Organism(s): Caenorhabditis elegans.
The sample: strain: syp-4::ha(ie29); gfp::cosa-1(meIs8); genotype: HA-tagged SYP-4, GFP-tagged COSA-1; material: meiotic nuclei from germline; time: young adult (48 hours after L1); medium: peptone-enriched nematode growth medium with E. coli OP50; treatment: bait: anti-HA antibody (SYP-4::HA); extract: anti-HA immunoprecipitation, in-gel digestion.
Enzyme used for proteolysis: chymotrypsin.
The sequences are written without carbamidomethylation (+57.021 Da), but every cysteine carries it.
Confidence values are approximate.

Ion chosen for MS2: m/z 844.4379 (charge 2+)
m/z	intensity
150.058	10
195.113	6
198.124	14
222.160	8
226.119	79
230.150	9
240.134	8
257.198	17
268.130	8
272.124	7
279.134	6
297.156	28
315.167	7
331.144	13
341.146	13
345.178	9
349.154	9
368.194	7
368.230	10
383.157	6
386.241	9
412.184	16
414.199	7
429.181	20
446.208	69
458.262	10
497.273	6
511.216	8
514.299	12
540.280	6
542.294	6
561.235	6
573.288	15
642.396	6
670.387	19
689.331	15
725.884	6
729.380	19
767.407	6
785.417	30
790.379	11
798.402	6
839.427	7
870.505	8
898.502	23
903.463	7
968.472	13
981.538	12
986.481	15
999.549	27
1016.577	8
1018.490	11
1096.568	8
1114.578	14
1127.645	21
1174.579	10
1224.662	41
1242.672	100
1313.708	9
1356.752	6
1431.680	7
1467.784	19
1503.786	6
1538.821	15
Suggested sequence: KKEQGVDLTKDPQAM
Posterior probability: 0.99
Monoisotopic mass: 1686.8611 Da; Error: +0.1 ppm; Explained intensity: 79%; Bonds covered: 12 of 14; Source protein: Heat shock protein hsp-6 (hsp-6, P11141); Position in protein: 270-284; Species: Caenorhabditis elegans
Peak labels:
150.058	10	y1+
195.113	6	n/a
198.124	14	int PQ-CO
222.160	8	n/a
226.119	79	int PQ
230.150	9	int TK
240.134	8	n/a
257.198	17	b2+
268.130	8	n/a
272.124	7	int GVD
279.134	6	n/a
297.156	28	int PQA
315.167	7	n/a
331.144	13	y3-H2O+
341.146	13	int DPQ
345.178	9	int TKD
349.154	9	y3+
368.194	7	n/a
368.230	10	b3-H2O+
383.157	6	n/a
386.241	9	b3+
412.184	16	int DPQA
414.199	7	int EQGV
429.181	20	y4-NH3+
446.208	69	y4+
458.262	10	int DLTK
497.273	6	b4-NH3+
511.216	8	n/a
514.299	12	b4+
540.280	6	n/a
542.294	6	n/a
561.235	6	y5+
573.288	15	n/a
642.396	6	a6+
670.387	19	b6+
689.331	15	y6+
725.884	6	b13-NH3++
729.380	19	n/a
767.407	6	b7-H2O+
785.417	30	b7+
790.379	11	y7+
798.402	6	n/a
839.427	7	n/a
870.505	8	a8+
898.502	23	b8+
903.463	7	y8+
968.472	13	n/a
981.538	12	b9-H2O+
986.481	15	n/a
999.549	27	b9+
1016.577	8	n/a
1018.490	11	y9+
1096.568	8	n/a
1114.578	14	n/a
1127.645	21	b10+
1174.579	10	y11+
1224.662	41	b11-H2O+
1242.672	100	b11+
1313.708	9	n/a
1356.752	6	n/a
1431.680	7	y13+
1467.784	19	b13+
1503.786	6	n/a
1538.821	15	b14+